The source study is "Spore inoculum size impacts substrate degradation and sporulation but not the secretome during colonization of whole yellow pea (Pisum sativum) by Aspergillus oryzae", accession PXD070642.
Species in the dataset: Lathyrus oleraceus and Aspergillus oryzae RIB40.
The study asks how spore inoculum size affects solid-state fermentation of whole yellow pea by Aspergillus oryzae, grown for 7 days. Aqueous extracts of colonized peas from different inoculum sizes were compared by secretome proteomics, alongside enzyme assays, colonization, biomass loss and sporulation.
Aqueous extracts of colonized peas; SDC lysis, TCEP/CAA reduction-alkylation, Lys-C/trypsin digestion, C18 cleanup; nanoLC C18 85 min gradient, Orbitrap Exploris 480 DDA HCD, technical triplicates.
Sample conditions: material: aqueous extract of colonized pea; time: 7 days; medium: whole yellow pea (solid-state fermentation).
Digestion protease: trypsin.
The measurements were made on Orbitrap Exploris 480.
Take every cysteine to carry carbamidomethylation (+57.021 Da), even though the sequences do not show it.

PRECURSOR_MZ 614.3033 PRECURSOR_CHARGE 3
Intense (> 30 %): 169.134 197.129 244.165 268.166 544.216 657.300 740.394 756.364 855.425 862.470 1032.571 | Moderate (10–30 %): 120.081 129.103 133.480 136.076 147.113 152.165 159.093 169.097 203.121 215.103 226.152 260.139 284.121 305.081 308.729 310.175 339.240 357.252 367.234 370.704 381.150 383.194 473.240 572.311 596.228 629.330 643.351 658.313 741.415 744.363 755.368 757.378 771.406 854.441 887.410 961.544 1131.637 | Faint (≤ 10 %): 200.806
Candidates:
1. DQHYIVMVDPAVYYK (high)
Chemical formula: C86H125N19O24S
Calculated monoisotopic mass: 1839.8866 Da
Error: +0.8 ppm
Explained intensity: 43%
Backbone bonds with an ion: 12 of 14
Protein's organism: Aspergillus oryzae
Labelled peaks:
y1-18	129.103
immonium Y	136.076
y1	147.113
internal PAV	268.166
y2	310.175
y6^2	370.704
b3	381.150
internal VDPA	383.194
y3	473.240
b4	544.216
y4	572.311
y5	643.351
b5	657.300
y6	740.394
b6	756.364
y14-18^2	854.441
y7	855.425
b7	887.410